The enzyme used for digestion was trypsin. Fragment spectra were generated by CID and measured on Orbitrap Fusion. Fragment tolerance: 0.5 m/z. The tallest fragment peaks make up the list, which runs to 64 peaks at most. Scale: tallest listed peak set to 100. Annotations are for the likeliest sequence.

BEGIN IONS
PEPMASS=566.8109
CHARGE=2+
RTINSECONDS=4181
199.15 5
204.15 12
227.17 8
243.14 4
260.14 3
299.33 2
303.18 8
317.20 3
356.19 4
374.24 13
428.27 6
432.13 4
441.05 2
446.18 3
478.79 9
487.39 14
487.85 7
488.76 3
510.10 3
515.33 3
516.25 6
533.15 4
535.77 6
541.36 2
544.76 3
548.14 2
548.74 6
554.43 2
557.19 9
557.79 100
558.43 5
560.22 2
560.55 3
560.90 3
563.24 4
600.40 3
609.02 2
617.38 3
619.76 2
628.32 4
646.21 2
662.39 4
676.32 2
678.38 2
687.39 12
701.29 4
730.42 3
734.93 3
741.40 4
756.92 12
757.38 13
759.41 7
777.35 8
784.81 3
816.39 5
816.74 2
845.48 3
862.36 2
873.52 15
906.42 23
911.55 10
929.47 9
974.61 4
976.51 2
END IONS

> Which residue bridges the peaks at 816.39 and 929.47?
Taking the difference yields 113.08, in agreement with leucine or isoleucine (L/I), residue mass 113.08.

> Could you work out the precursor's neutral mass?
Mass (neutral) 1131.607 Da, computed as (m/z − 1.00728) × 2.

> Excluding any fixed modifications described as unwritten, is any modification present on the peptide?
None.

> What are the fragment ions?
204.15 [y2 +GK], 374.24 [y4 +GL], 487.39 [y5 +L], 600.40 [y6 +I], 687.39 [y7 +S], 873.52 [y9 +GE], 974.61 [y10 +T], 260.14 [b3 +TGT], 446.18 [b5 +GE], 533.15 [b6 +S], 646.21 [b7 +I], 759.41 [b8 +L], 816.39 [b9 +G], 929.47 [b10 +L], 356.19 [y4-18], 478.79 [y10-18^2+], 628.32 [b7-18], 741.40 [b8-18], 911.55 [b10-18], 557.79 [parent-18^2+]

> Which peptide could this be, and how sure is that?
1) TGTGESILGLGK [secure, 99%]

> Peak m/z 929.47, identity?
Identity of m/z 929.47: b10 - the first 10 residues (TGTGESILGL), charge 1+.

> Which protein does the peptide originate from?
BZIP domain-containing protein (AB1Y20_007769, A0AB34IST7), residues 293 to 304.